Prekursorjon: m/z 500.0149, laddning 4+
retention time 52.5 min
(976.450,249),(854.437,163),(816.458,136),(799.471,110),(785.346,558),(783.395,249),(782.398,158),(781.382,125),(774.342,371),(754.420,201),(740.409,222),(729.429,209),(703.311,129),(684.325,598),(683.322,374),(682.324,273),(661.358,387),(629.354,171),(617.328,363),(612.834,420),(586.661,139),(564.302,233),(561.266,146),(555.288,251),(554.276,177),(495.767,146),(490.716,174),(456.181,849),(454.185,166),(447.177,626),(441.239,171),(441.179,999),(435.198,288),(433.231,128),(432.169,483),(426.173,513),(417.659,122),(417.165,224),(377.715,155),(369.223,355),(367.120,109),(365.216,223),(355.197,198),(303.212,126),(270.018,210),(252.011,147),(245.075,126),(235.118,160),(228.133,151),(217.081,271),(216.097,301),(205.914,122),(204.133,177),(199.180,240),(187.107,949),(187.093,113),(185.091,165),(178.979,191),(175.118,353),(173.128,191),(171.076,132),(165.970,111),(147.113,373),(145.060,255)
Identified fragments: {"y3+ +PRP": 369.223, "y5+ +GE": 555.288, "y7+ +GK": 740.409, "y10++ +HHI": 564.302, "y11++ +P": 612.834, "y12++ +P": 661.358, "y12+++": 441.239, "b5-H2O+": 561.266, "b16-H2O++": 854.437, "prec-NH3++++": 495.767}
Top candidate: EGKYTPPPHHIGKGEPRP
Confidence: 90%
Lower-ranked matches: none
Chemical formula: C90H137N27O25; Cleavages seen: 6 of 17; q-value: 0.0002; Order not fixed by the main ion series: E1-P6, H9-I11, G12-K13, G14-E15, P16-P18

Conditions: Species in the dataset: Homo sapiens and Mus musculus. Enzyme used for proteolysis: trypsin. Mass spectrometer: Q Exactive.